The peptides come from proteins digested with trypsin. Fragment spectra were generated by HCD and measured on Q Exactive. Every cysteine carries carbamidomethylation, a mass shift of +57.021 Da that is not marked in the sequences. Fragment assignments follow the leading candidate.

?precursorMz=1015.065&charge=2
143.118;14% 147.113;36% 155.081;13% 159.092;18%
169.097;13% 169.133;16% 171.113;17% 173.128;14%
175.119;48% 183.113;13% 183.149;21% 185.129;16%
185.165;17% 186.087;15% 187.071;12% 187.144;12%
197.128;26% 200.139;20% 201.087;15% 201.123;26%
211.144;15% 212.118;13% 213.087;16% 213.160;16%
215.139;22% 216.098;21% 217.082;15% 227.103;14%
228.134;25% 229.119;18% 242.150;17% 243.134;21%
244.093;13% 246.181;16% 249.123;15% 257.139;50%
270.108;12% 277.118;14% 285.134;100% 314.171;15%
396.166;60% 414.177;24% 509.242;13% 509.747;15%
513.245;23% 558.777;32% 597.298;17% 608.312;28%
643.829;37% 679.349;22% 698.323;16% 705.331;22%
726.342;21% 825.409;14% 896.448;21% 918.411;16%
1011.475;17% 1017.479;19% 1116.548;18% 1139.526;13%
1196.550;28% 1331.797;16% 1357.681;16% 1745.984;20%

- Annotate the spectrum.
  - y1 +K, 147.113
- y2 +V, 246.181
- y13, 1331.797
- b2 +HF, 285.134
- b3 +E, 414.177
- b4 +V, 513.245
- b6 +NA, 698.323
- b8 +GY, 918.411
- b9 +V, 1017.479
- b9²⁺, 509.242
- b10 +V, 1116.548
- b10²⁺, 558.777
- b11²⁺ +V, 608.312
- b12²⁺ +A, 643.829
- b13 +A, 1357.681
- b13²⁺, 679.349
- b3-H2O, 396.166
- a2, 257.139
- VAA internal, 242.150
- LAE internal, 314.171
- b9²⁺ 13C, 509.747

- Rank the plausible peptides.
  HFEVNAGYVVVAALAELVK (prob. 0.99)

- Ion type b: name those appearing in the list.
  b2, b3, b4, b6, b8, b9, b10, b11, b12 and b13.

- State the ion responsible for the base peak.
  Ion b2 is the peak at m/z 285.134: the first 2 residues (HF), charge 1+.

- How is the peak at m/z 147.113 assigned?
  mz=147.113; ion=y1; description=the last residue (K), charge 1+